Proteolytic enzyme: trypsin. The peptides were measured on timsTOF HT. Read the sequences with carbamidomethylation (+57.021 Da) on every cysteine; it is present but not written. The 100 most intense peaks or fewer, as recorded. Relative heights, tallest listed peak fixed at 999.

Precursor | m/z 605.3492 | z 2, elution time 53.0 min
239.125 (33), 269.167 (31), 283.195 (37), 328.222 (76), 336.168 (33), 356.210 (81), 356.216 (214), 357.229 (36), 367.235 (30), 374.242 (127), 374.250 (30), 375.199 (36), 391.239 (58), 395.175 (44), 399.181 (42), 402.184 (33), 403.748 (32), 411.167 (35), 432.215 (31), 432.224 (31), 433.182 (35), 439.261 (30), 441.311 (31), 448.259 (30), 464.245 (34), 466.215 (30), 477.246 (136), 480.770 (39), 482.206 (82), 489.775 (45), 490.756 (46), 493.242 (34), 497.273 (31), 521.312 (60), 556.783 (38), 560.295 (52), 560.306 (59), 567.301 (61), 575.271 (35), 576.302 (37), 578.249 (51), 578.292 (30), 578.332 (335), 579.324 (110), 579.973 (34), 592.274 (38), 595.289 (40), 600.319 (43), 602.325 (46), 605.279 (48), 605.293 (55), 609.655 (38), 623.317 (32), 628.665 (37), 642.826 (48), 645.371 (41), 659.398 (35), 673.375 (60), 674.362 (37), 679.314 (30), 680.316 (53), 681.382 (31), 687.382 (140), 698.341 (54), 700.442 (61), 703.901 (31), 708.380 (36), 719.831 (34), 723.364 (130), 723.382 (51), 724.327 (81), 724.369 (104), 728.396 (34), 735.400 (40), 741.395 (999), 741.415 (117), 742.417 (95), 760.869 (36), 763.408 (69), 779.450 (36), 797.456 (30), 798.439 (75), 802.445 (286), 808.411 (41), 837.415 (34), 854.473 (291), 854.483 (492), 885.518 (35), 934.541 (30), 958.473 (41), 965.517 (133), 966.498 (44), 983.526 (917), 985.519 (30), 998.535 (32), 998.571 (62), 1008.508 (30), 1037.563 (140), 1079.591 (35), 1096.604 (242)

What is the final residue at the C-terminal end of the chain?
Lysine, i.e. K.

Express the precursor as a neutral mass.
Result 1208.684 Da; calc: (m/z − 1.00728) × 2.

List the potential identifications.
ILEIYGFNLK [0.99]

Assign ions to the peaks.
a(3) 328.222, b(3) 356.216, y(3) 374.242, GFNL internal 432.224, YGFN internal 482.206, y(4) 521.312, y(5) 578.332, y(6) 741.395, y(7) 854.473, y(8)-H2O 965.517, y(8)-NH3 966.498, y(8) 983.526, y(9)-NH3 1079.591, y(9) 1096.604

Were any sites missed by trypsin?
No site was missed.